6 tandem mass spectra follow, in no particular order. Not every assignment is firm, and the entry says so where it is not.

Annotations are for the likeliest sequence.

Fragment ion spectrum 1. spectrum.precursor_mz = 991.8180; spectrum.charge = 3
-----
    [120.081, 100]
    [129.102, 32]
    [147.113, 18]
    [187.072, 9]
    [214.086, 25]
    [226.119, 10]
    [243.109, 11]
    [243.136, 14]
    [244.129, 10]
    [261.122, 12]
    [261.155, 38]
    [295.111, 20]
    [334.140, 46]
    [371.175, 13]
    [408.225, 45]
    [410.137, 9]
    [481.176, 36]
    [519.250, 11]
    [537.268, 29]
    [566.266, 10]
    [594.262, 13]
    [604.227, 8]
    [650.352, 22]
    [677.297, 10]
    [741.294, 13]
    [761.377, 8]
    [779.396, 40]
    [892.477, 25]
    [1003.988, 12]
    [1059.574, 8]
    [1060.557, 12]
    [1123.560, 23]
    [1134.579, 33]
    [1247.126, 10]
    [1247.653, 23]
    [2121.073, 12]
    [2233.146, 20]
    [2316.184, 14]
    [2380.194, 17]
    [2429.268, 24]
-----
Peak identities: 147.113 [y(1) +K]; 261.155 [y(2) +N]; 408.225 [y(3) +F]; 537.268 [y(4) +E]; 650.352 [y(5) +L]; 779.396 [y(6) +E]; 892.477 [y(7) +I]; 1134.579 [y(9) +NQ]; 1247.653 [y(10) +L]; 1003.988 [y(16)^2+]; 2233.146 [y(18) +IL]; 187.072 [b(2) +AD]; 334.140 [b(3) +F]; 741.294 [b(6) +MLM[Dioxidation]]; 1123.560 [b(9) +ILR]; 129.102 [y(1)-18]; 244.129 [y(2)-17]; 519.250 [y(4)-18]; 761.377 [y(6)-18]; 243.109 [internal-NQ]; 243.136 [internal-EL]; 604.227 [internal-PTM[Oxidation]EE]; 120.081 [imm. F]
Peptide call: ADFMLM[Dioxidation]ILRPTM[Oxidation]EELNQIELEFNK (confidence 0.70); alternatively ADFM[Dioxidation]LMILRPTM[Oxidation]EELNQIELEFNK (confidence 0.20)
Localization is not certain.

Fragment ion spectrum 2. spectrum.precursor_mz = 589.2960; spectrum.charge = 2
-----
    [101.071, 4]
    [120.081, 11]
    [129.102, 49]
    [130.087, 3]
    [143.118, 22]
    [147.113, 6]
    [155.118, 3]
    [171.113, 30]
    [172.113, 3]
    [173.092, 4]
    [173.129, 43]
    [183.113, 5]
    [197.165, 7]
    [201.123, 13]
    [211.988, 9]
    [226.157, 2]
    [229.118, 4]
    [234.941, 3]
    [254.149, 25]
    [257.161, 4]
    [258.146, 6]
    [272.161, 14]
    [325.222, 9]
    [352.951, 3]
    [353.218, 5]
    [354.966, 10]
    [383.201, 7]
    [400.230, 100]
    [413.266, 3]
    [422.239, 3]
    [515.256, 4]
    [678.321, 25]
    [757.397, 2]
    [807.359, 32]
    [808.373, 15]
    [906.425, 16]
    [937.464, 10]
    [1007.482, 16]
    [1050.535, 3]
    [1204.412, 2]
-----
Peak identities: 400.230 [y(3) +PNR[Methyl]]; 515.256 [y(4) +D]; 678.321 [y(5) +Y]; 807.359 [y(6) +E]; 906.425 [y(7) +V]; 1007.482 [y(8) +T]; 171.113 [b(2) +VA]; 272.161 [b(3) +T]; 383.201 [y(3)-17]; 254.149 [b(3)-18]; 353.218 [b(4)-18]; 143.118 [a(2)]; 173.092 [internal-AT]; 173.129 [internal-TV-28]; 183.113 [internal-TV-18]; 201.123 [internal-TV]; 229.118 [internal-VE]
Peptide call: VATVEYDPNR[Methyl] (confidence 0.85)

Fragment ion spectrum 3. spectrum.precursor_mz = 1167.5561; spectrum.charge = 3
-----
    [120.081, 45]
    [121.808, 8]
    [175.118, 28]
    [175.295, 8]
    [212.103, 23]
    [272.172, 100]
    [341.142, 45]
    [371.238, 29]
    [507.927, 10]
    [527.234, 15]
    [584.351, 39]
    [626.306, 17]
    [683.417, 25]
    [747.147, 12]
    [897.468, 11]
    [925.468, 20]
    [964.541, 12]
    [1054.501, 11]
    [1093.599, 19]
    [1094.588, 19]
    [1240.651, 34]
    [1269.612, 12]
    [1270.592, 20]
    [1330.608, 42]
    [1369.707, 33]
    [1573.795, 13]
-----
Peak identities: 175.118 [y(1) +R]; 272.172 [y(2) +P]; 371.238 [y(3) +V]; 584.351 [y(6) +GGV]; 683.417 [y(7) +V]; 964.541 [y(10) +N[Ammonia-loss]AI]; 1093.599 [y(11) +E]; 1240.651 [y(12) +F]; 1369.707 [y(13) +E]; 1573.795 [y(15) +GF]; 527.234 [b(5)]; 626.306 [b(6) +V]; 925.468 [b(8) +WI]; 1054.501 [b(9) +E]; 1330.608 [b(11) +FE]; 897.468 [a(8)]; 212.103 [internal-PN]; 341.142 [internal-EPN]; 120.081 [imm. F]
Peptide call: GQFGHVWIEFEPNEEGAGFEFEN[Ammonia-loss]AIVGGVVPR (confidence 0.40)

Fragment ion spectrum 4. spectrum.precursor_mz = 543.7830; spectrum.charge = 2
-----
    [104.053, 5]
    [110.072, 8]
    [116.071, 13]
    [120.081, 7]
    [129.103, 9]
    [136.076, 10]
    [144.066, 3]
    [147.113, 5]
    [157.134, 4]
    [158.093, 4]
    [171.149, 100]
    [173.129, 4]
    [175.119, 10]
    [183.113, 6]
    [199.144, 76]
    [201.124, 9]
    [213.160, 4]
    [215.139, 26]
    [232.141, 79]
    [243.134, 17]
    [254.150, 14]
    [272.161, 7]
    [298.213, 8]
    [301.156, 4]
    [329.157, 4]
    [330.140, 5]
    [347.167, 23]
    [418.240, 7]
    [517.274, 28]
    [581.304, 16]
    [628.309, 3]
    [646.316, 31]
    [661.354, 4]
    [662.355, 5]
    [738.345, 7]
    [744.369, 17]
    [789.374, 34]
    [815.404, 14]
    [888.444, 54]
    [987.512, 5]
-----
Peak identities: -
Peptide call: unassigned

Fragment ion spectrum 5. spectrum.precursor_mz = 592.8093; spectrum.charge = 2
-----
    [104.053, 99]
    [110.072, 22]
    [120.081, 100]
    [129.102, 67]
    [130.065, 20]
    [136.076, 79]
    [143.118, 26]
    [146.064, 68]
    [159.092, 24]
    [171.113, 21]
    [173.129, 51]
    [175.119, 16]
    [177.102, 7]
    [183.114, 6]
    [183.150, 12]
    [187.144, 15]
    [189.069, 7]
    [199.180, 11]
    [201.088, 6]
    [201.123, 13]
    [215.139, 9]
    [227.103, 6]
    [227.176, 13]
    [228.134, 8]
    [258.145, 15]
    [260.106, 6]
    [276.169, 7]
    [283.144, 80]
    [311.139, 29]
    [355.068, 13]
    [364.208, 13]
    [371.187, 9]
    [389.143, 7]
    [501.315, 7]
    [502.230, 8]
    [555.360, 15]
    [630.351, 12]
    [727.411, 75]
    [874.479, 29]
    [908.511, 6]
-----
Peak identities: -
Peptide call: unassigned

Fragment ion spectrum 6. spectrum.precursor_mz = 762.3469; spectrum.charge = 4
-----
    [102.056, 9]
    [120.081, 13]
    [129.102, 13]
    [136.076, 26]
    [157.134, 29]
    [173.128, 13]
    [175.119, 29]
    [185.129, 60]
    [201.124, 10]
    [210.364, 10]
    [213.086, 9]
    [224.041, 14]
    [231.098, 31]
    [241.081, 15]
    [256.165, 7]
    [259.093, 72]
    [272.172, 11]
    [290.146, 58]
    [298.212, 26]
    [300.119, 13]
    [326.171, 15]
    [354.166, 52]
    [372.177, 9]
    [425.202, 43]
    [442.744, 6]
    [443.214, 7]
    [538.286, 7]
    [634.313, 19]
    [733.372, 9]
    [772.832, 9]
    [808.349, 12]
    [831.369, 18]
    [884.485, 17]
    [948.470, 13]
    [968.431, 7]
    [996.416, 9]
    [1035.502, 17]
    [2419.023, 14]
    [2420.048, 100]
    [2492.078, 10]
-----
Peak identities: 175.119 [y(1) +R]; 290.146 [y(2) +D]; 634.313 [y(5) +TKD]; 948.470 [y(9)]; 1035.502 [y(10) +S]; 772.832 [y(14)^2+]; 2420.048 [y(21)]; 259.093 [b(2) +EE]; 372.177 [b(3) +I]; 443.214 [b(4) +A]; 241.081 [b(2)-18]; 354.166 [b(3)-18]; 425.202 [b(4)-18]; 538.286 [b(5)-18]; 102.056 [a(1)]; 231.098 [a(2)]; 157.134 [internal-IA-28]; 173.128 [internal-VT-28]; 185.129 [internal-IA]; 201.124 [internal-VT]; 256.165 [internal-ALA]; 298.212 [internal-IAL]; 300.119 [internal-PSD]; 120.081 [imm. F]; 136.076 [imm. Y]
Peptide call: EEIALAPSDWFDKN[+0.9840]GC[+71.0371]YSGSAVTKDDR (confidence 0.85)

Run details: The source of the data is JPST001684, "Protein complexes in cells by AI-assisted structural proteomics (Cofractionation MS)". Sample origin: Bacillus subtilis subsp. subtilis str. 168. Protease for the digest: trypsin. The mass spectrometer used for acquisition was Q Exactive.